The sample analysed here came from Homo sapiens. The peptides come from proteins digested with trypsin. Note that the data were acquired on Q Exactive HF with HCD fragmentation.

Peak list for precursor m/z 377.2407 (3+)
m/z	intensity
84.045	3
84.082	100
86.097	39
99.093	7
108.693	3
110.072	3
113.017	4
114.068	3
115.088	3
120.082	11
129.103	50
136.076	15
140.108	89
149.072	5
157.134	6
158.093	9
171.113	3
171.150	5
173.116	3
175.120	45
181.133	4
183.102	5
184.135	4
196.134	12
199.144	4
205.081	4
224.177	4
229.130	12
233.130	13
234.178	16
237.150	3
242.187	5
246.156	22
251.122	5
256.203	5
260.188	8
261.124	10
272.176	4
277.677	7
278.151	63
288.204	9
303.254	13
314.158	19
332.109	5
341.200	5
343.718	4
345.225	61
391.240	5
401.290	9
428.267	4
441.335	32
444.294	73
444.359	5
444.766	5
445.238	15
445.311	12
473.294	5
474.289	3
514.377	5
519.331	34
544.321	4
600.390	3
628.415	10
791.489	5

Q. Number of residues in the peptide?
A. A total of 9 residues.

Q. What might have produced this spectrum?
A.
  KIPYK(+56.03)VVAR (90%)

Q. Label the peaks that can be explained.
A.
mz,ion
175.120,y1
246.156,y2
345.225,y3
173.116,y3 2+
444.294,y4
628.415,y5
444.766,y7 2+
242.187,b2
343.718,b5 2+
158.093,y1-NH3
229.130,y2-NH3
224.177,b2-H2O
84.082,immonium K-NH3
86.097,immonium L/I
136.076,immonium Y

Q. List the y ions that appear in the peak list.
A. y1, y2, y3, y4, y5 and y7.